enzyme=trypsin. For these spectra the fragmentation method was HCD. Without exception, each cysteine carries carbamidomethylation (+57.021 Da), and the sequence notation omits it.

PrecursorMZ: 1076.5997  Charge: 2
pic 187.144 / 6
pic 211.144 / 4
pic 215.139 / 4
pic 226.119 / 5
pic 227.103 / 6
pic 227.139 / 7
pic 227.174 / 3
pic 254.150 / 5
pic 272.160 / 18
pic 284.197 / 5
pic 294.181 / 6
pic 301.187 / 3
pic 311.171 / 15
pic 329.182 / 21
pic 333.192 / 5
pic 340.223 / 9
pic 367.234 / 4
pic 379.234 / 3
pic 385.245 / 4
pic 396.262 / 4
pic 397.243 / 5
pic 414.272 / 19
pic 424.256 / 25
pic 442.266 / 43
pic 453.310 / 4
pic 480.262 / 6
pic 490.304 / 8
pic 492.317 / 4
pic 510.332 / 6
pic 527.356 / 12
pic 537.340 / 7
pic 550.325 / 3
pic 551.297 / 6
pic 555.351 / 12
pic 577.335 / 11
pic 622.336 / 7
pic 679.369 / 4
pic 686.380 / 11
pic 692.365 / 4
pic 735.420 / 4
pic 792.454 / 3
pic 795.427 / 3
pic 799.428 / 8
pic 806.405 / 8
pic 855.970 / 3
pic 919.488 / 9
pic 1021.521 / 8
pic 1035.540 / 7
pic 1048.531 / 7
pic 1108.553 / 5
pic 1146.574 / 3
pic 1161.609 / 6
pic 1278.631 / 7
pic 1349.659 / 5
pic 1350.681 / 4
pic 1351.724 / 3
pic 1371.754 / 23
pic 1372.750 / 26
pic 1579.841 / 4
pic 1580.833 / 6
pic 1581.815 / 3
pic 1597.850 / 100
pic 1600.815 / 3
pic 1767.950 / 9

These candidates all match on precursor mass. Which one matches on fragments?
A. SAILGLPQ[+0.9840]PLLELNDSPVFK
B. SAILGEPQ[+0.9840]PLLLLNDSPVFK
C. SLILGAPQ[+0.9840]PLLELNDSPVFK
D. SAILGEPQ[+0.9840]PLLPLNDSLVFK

It is A, SAILGLPQ[+0.9840]PLLELNDSPVFK. Matching the b and y ions to the spectrum gives 18 for A, 11 for B, 13 for C and 6 for D.

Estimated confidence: 99%
Peak identities: 294.181 is y2, 490.304 is y4, 577.335 is y5, 692.365 is y6, 806.405 is y7, 919.488 is y8, 1048.531 is y9, 1161.609 is y10, 1371.754 is y12, 686.380 is y12^2, 1597.850 is y14, 799.428 is y14^2, 855.970 is y15^2, 1767.950 is y16, 272.160 is b3, 385.245 is b4, 442.266 is b5, 555.351 is b6, 1579.841 is y14-18, 1580.833 is y14-17, 254.150 is b3-18, 367.234 is b4-18, 424.256 is b5-18, 537.340 is b6-18, 414.272 is a5, 527.356 is a6, 211.144 is LP internal, 227.103 is PQ[+0.9840] internal, 227.174 is IL internal, 284.197 is ILG internal, 550.325 is PQ[+0.9840]PLL internal, 679.369 is PQ[+0.9840]PLLE internal, 1372.750 is y12 M+1